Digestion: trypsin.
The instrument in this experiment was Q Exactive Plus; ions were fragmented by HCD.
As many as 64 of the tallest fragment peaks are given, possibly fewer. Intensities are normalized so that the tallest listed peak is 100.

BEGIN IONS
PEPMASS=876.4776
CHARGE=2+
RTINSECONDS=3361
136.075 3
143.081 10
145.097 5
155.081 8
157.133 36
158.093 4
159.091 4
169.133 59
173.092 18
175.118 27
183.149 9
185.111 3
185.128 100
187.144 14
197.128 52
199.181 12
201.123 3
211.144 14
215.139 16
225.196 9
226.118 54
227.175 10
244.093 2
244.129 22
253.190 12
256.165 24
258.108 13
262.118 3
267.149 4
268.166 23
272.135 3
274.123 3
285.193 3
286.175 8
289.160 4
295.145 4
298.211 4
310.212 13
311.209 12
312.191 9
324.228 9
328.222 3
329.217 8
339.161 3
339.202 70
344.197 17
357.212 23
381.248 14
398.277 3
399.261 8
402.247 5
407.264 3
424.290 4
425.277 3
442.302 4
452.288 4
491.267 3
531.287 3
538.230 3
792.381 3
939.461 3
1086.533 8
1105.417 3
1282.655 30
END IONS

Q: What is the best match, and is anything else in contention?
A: LAATLPVFFFNEINR (99%)

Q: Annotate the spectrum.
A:
m/z 175.12: y1
m/z 289.16: y2
m/z 402.25: y3
m/z 531.29: y4
m/z 939.46: y7
m/z 1086.53: y8
m/z 1282.66: y10
m/z 185.13: b2
m/z 256.17: b3
m/z 357.21: b4
m/z 158.09: y1-NH3
m/z 272.14: y2-NH3
m/z 339.20: b4-H2O
m/z 452.29: b5-H2O
m/z 157.13: a2
m/z 329.22: a4
m/z 226.12: int AAT-H2O
m/z 244.13: int AAT
m/z 268.17: int ATL-H2O
m/z 286.18: int ATL
m/z 310.21: int LPV
m/z 312.19: int TLP
m/z 344.20: int PVF
m/z 491.27: int PVFF
m/z 538.23: int FFNE

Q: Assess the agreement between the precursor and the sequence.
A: By calculation the m/z is 876.4776, which means an error of 0.0 ppm.

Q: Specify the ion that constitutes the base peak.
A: That's b2 at m/z 185.128, in other words the first 2 residues (LA), charge 1+.

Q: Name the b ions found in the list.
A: b2, b3 and b4.